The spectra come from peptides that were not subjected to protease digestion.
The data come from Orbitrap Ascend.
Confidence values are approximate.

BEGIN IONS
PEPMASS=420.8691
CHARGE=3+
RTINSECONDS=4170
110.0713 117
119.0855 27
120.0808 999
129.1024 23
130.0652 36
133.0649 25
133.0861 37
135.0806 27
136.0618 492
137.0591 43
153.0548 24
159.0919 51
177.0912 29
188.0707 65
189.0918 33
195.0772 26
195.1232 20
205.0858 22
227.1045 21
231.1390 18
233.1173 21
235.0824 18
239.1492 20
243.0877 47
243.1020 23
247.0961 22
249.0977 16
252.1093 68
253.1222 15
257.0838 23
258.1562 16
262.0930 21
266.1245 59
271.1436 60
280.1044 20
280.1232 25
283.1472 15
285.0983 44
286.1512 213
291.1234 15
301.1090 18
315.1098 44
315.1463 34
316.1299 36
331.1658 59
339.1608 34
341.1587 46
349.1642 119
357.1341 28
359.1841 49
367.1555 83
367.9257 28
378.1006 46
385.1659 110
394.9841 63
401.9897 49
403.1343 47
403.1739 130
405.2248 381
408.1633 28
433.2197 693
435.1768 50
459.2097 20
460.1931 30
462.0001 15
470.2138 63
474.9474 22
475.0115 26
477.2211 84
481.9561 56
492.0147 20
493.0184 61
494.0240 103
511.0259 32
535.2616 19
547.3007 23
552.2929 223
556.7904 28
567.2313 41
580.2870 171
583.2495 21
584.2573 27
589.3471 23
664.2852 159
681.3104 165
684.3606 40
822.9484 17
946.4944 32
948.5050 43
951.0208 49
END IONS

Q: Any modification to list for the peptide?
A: None to report.

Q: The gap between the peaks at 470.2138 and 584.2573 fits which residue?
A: The spacing of 114.0435 matches asparagine (N), whose residue mass is 114.0429.

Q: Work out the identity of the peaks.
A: {"imm. H": 110.07, "imm. F": 120.08, "imm. W": 159.09, "int. NH": 252.11, "a2+": 258.16, "int. HQ": 266.12, "b2+": 286.15, "y2-H2O+": 315.15, "y2-NH3+": 316.13, "y5++": 341.16, "int. PNH": 349.16, "a3+": 405.22, "b3+": 433.22, "y3+": 470.21, "int. PNHQ": 477.22, "a4+": 552.29, "y4-NH3+": 567.23, "b4+": 580.29, "y4+": 584.26, "y5-NH3+": 664.29, "y5+": 681.31}

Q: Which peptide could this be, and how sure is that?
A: REFFPNHQW, probability 99%

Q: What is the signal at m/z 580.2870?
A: m/z 580.2870 is assigned as b4+, that is, the first 4 residues (REFF), charge 1+.

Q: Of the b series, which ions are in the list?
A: b2, b3 and b4.